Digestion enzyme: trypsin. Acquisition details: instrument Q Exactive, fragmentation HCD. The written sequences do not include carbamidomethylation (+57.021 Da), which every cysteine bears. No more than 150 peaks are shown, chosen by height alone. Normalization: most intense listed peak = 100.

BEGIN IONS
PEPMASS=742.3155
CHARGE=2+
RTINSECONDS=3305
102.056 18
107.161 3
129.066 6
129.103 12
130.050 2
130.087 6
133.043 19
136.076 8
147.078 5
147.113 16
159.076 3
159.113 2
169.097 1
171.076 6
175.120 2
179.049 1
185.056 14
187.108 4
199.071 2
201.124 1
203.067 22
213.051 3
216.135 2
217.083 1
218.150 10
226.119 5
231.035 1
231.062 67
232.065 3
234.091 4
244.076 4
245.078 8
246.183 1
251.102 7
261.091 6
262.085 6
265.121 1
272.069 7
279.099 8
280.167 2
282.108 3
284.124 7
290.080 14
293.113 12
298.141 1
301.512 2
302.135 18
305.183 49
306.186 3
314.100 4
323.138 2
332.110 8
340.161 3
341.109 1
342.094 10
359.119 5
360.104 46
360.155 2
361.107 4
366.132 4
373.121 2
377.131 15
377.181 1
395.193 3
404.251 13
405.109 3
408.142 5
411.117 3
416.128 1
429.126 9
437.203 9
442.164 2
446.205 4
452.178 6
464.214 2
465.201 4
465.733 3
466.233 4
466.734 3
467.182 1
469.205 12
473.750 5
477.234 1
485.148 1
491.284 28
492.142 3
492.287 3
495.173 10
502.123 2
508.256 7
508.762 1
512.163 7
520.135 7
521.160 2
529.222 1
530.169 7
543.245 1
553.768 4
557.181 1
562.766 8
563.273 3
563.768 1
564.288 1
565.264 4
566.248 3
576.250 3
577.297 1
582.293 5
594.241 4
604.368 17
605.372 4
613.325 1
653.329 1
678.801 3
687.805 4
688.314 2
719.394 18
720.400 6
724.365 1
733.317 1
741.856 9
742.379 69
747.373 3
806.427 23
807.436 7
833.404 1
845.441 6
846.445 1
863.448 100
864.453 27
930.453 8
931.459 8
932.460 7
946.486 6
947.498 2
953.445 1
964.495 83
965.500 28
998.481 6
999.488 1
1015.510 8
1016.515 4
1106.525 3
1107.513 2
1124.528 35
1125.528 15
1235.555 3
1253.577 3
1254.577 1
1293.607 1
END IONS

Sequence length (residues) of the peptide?
Peptide length = 14 residues.

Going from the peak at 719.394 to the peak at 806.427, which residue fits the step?
Spacing 87.033 -> serine (S), residue mass 87.032.

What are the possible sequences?
DDECTGSDLSVSAK (prob. 99%)

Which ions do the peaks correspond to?
y9 (863.45); y10 (964.50); b2 (231.06); y3 (305.18); b3 (360.10); y11 (1124.53); y10+i (965.50); y5 (491.28); y9+i (864.45); y8 (806.43); a2 (203.07); imm C(cam) (133.04); y7 (719.39); imm E (102.06); y6 (604.37); y1 (147.11); y11+i (1125.53); int. EC (290.08); y4 (404.25); y1-H2O (129.10); y2 (218.15); b3-H2O (342.09); int. DE (245.08); a3 (332.11); y11²⁺ (562.77); b4 (520.14); y8+i (807.44); int. EC-H2O (272.07); y10-H2O (946.49); y1-NH3 (130.09); int. CT (262.09); y7+i (720.40); y9-H2O (845.44); y10-H2O²⁺ (473.75); int. SV (187.11); int. CT-CO (234.09); y6+i (605.37); int. CT-H2O (244.08); b3+i (361.11); a4 (492.14); y3+i (306.19); y5+i (492.29); y12-H2O (1235.56); int. TG (159.08); b2+i (232.07); y12 (1253.58); b2-H2O (213.05); y11-H2O (1106.53); int. DEC (405.11); y11²⁺+i (563.27); int. SV-CO (159.11); b4-H2O (502.12); y10-H2O+i (947.50); y12+i (1254.58); int. DE-CO (217.08); int. SV-H2O (169.10); p-H2O²⁺ (733.32); y9-H2O+i (846.45); y2-NH3 (201.12)

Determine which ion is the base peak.
The signal at m/z 863.448 is annotated y9: the last 9 residues (GSDLSVSAK), charge 1+.

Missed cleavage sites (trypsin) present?
None were missed.